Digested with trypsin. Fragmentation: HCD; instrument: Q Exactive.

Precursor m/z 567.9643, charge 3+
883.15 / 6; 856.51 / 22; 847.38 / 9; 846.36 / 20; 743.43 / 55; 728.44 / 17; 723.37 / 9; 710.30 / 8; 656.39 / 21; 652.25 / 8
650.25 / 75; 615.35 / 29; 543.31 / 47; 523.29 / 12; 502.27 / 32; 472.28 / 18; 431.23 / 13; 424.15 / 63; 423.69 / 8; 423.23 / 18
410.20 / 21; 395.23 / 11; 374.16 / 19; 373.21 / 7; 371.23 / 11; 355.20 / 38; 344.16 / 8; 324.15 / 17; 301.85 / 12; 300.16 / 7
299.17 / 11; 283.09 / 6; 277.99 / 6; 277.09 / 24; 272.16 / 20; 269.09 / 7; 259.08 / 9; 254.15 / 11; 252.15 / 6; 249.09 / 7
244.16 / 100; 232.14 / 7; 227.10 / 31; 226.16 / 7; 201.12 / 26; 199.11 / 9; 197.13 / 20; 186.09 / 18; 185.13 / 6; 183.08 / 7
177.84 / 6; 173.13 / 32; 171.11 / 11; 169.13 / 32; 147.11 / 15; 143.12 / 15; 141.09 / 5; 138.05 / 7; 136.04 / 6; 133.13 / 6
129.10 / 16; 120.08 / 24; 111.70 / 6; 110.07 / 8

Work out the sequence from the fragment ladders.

The uncharged mass of the precursor at m/z 567.9643 (3+) is 1700.871 Da.

y ions, from the C-terminus, starting at water plus a proton (19.018):
y1 147.11: +128.09 = K
y2 244.16: +97.05 = P
y3 373.21: +129.05 = E
y4 472.28: +99.07 = V
y5 543.31: +71.03 = A
y6 656.39: +113.08 = L/I
y7 743.43: +87.04 = S
y8 856.51: +113.08 = L/I
From the end of the y ladder to the whole peptide (MH+): 845.37 = an open gap

b ladder (N-terminus first), start = proton (1.007):
b2 277.09: +276.08 = possibly E + M(+15.99) (order not shown)
b3 424.15: +147.06 = F
b5 650.25: +226.10 = possibly E + P (order not shown)
b7 846.36: +196.11 = possibly P + V (order not shown)

These steps get as far as (276.08 Da)F(226.10 Da)(196.11 Da)LSLAVEPK, leaving the gaps open. I and L are not distinguished.

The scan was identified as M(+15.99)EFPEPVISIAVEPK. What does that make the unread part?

- M(+15.99)E: calculated 276.078, observed 276.08
- PE: calculated 226.095, observed 226.10
- PV: calculated 196.121, observed 196.11
Whole peptide: calculated 1700.870 Da, measured 1700.871.

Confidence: 99%
Assignments:
- 120.08: immonium F
- 129.10: y1-H2O
- 143.12: int(AV-CO)
- 147.11: y1
- 169.13: int(PV-CO)
- 171.11: int(AV)
- 173.13: int(IS-CO)
- 185.13: int(IA)
- 197.13: int(PV)
- 199.11: int(PE-CO)
- 201.12: int(IS)
- 226.16: y2-H2O
- 227.10: int(PE)
- 244.16: y2
- 249.09: a2
- 259.08: b2-H2O
- 272.16: y5++
- 277.09: b2
- 300.16: int(AVE)
- 324.15: int(PEP)
- 355.20: y3-H2O
- 371.23: int(SIAV)
- 373.21: y3
- 423.23: int(PEPV)
- 424.15: b3
- 472.28: y4
- 543.31: y5
- 650.25: b5
- 656.39: y6
- 743.43: y7
- 846.36: b7
- 856.51: y8